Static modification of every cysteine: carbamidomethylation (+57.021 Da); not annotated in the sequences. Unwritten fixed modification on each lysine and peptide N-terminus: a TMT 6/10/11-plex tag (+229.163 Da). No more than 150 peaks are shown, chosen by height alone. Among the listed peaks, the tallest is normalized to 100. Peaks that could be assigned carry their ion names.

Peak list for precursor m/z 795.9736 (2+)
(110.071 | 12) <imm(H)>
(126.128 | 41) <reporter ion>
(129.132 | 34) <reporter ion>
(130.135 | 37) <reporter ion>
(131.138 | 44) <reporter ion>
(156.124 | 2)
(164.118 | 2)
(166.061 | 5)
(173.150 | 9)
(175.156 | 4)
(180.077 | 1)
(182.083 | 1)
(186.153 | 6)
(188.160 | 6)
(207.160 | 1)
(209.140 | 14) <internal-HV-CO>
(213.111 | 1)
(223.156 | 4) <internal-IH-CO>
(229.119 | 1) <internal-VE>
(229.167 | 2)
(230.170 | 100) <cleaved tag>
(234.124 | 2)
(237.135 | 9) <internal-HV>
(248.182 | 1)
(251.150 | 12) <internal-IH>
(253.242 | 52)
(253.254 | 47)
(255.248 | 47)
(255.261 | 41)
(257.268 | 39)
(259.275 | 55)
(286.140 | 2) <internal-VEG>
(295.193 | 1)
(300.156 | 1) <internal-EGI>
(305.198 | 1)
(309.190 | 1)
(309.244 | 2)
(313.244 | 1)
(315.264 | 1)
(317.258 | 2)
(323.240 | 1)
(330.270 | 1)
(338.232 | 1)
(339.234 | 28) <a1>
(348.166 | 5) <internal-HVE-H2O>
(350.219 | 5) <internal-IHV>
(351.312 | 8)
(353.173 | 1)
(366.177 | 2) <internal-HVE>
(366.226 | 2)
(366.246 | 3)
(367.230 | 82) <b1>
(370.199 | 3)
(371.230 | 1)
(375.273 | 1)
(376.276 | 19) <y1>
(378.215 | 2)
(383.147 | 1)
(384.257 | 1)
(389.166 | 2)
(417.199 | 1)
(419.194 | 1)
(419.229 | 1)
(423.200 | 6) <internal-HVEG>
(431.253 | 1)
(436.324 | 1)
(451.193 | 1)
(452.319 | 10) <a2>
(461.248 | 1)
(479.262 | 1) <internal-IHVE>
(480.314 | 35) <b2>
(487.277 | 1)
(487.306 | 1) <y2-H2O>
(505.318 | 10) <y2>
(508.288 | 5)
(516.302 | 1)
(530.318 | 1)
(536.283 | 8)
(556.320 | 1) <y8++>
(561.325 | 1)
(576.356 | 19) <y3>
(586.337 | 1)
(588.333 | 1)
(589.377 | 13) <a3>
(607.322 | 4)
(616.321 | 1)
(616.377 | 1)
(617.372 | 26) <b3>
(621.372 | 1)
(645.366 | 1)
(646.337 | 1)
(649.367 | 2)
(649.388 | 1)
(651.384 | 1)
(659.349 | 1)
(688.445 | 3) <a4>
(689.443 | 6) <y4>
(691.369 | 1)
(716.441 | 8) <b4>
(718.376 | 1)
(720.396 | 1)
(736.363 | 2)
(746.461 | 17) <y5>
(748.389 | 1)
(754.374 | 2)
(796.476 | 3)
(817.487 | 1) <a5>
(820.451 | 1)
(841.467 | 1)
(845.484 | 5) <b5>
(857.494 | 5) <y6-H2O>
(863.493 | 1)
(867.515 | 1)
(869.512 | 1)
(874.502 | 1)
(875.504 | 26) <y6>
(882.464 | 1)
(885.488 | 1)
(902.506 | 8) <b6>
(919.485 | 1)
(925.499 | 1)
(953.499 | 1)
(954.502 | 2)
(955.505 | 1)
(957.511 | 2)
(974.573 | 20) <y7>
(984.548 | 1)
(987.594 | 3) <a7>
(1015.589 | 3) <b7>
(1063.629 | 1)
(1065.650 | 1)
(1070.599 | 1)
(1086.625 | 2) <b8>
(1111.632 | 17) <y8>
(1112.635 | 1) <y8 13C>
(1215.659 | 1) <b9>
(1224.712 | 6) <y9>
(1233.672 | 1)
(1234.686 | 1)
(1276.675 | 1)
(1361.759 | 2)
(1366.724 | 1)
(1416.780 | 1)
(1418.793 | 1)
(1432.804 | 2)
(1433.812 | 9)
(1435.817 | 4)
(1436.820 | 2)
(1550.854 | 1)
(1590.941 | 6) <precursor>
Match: HIHVEGIAEK (confidence 99%)
Molecular formula: C66[13C]8H121N17[15N]2O19; Monoisotopic mass: 1589.9295 Da; Mass error: +2.0 ppm; Backbone bonds with an ion: 9 of 9; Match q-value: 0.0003; Protein match: Vitellogenin (MGAL_10B083961, A0A8B6F3S5); Residues: 2083-2092; Taxon: Mytilus galloprovincialis; Neutral mass: 1589.933 Da; Residues the ladder does not order: none

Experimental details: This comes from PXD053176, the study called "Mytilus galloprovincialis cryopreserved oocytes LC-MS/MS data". Sample: Mytilus galloprovincialis. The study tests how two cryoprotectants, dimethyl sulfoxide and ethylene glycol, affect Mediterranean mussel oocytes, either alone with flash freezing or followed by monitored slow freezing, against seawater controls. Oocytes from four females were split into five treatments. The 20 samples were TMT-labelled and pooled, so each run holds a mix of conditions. The peptides result from digestion with trypsin. Acquisition was done on LTQ Orbitrap Elite.